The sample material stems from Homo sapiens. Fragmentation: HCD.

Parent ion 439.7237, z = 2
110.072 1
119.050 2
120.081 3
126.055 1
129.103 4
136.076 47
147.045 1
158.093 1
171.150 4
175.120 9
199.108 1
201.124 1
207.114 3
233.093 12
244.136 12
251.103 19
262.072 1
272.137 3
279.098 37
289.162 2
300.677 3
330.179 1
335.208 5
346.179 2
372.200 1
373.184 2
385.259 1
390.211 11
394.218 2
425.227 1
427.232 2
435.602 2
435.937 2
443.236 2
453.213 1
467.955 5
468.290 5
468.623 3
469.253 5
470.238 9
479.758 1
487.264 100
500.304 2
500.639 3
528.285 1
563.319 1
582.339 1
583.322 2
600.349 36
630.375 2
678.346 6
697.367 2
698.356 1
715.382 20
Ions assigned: 175.120: y1 +R, 289.162: y2 +N, 390.211: y3 +T, 487.264: y4 +P, 244.136: y4++, 600.349: y5 +L, 300.677: y5++, 715.382: y6 +D, 279.098: b2 +YD, 158.093: y1-NH3, 272.137: y2-NH3, 372.200: y3-H2O, 373.184: y3-NH3, 469.253: y4-H2O, 470.238: y4-NH3, 582.339: y5-H2O, 583.322: y5-NH3, 697.367: y6-H2O, 698.356: y6-NH3, 251.103: a2, 199.108: PT internal, 136.076: Imm-Y
Best candidate: YDLPTNR [0.99]
Molecular formula: C38H59N11O13
Precursor mass error: +3.9 ppm
Backbone bonds with an ion: 6 of 6
Stretches of unproven order: none